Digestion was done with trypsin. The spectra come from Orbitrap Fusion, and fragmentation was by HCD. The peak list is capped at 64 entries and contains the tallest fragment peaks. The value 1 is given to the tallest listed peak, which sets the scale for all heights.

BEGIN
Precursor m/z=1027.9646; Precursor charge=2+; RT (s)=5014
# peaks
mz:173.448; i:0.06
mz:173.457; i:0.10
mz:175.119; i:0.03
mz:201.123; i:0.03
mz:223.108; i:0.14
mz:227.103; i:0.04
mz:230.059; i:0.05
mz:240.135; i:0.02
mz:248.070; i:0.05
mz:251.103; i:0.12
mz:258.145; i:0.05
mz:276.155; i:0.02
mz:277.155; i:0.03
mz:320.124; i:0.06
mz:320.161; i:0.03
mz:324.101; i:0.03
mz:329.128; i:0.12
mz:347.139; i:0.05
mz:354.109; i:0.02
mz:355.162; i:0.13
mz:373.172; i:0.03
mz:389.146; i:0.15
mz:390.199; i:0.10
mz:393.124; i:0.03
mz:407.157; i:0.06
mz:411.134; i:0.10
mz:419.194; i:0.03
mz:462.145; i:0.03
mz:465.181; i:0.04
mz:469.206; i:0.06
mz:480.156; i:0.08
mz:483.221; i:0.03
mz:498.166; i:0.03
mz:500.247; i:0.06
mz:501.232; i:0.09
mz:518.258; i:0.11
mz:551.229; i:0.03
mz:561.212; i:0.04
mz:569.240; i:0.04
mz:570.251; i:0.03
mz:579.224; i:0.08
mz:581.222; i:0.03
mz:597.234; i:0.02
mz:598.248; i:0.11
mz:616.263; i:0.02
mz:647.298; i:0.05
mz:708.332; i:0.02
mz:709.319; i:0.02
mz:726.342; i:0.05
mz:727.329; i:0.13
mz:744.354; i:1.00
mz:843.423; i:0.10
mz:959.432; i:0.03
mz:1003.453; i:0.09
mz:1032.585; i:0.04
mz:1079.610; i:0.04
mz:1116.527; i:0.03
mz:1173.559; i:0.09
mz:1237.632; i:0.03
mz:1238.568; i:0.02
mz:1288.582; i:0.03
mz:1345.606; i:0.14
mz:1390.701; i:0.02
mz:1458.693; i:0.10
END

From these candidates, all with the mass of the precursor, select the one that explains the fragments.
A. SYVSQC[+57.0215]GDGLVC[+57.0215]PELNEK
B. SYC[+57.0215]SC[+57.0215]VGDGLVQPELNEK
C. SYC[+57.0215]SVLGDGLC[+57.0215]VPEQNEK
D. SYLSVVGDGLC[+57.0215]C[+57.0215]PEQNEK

The answer is C.

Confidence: secure
Ions assigned: 276.155: y2 +EK, 390.199: y3 +N, 518.258: y4 +Q, 647.298: y5 +E, 744.354: y6 +P, 843.423: y7 +V, 1003.453: y8 +C[+57.0215], 1116.527: y9 +L, 1173.559: y10 +G, 1288.582: y11 +D, 1345.606: y12 +G, 1458.693: y13 +L, 251.103: b2 +SY, 411.134: b3 +C[+57.0215], 498.166: b4 +S, 597.234: b5 +V, 258.145: y2-H2O, 373.172: y3-NH3, 500.247: y4-H2O, 501.232: y4-NH3, 726.342: y6-H2O, 727.329: y6-NH3, 393.124: b3-H2O, 480.156: b4-H2O, 579.224: b5-H2O, 223.108: a2, 569.240: a5, 227.103: internal PE, 230.059: internal C[+57.0215]S-H2O, 248.070: internal C[+57.0215]S, 324.101: internal YC[+57.0215], 329.128: internal C[+57.0215]SV-H2O, 347.139: internal C[+57.0215]SV, 355.162: internal PEQ, 469.206: internal PEQN, 598.248: internal PEQNE